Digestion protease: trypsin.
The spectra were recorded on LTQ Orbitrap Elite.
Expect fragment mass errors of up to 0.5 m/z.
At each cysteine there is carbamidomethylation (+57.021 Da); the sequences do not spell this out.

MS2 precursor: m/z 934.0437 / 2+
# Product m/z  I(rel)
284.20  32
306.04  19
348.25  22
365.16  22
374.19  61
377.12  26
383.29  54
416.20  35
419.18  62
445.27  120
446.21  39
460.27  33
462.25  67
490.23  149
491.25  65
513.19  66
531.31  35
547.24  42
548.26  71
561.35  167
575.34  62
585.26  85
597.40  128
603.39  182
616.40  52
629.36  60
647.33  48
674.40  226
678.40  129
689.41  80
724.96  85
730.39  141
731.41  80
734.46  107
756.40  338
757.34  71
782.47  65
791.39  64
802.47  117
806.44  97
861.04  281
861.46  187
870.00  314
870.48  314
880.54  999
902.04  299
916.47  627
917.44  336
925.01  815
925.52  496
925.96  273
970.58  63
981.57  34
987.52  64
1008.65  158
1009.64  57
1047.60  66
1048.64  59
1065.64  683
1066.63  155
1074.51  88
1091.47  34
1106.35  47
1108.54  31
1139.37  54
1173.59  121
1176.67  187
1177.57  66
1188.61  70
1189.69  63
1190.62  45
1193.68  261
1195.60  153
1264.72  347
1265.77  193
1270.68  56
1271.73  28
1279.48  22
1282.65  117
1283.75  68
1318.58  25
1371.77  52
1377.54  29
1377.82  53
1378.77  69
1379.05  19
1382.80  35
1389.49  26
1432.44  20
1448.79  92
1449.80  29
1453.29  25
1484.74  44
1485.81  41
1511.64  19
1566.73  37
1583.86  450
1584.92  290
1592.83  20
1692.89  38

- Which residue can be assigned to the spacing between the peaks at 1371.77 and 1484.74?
  A residue mass of 113.08, that of leucine or isoleucine (L/I), matches the observed gap of 112.97.

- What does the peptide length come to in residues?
  18 residues long.

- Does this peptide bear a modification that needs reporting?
  No reportable modification.

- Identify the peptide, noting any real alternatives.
  * AIAYALAQGKPSVTLVHK	0.99

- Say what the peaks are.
  y2 284.20 | y3 383.29 | y5 597.40 | y8 880.54 | y9 1008.65 | y10 1065.64 | y11 1193.68 | y12 1264.72 | y13 1377.82 | y13(2+) 689.41 | y14 1448.79 | y14(2+) 724.96 | y15(2+) 806.44 | b4 419.18 | b5 490.23 | b6 603.39 | b7 674.40 | b8 802.47 | b10 987.52 | b13 1270.68 | b14 1371.77 | b15 1484.74 | b16 1583.86 | b17(2+) 861.04 | y3-H2O 365.16 | y6-H2O 678.40 | y10-H2O 1047.60 | y11-NH3 1176.67 | b6-H2O 585.26 | b10-NH3 970.58 | a5 462.25 | a6 575.34 | p-H2O(2+) 925.01 | b5 M+1 491.25 | y9 M+1 1009.64 | y11-NH3 M+1 1177.57 | y12 M+1 1265.77 | b13 M+1 1271.73 | y14 M+1 1449.80 | b15 M+1 1485.81 | b16 M+1 1584.92

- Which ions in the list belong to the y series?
  y2, y3, y5, y8, y9, y10, y11, y12, y13, y14 and y15.

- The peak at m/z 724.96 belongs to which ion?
  The ion observed at m/z 724.96 is y14(2+). It represents the last 14 residues (ALAQGKPSVTLVHK), charge 2+.

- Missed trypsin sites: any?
  There are none.

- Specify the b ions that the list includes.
  b4, b5, b6, b7, b8, b10, b13, b14, b15, b16 and b17.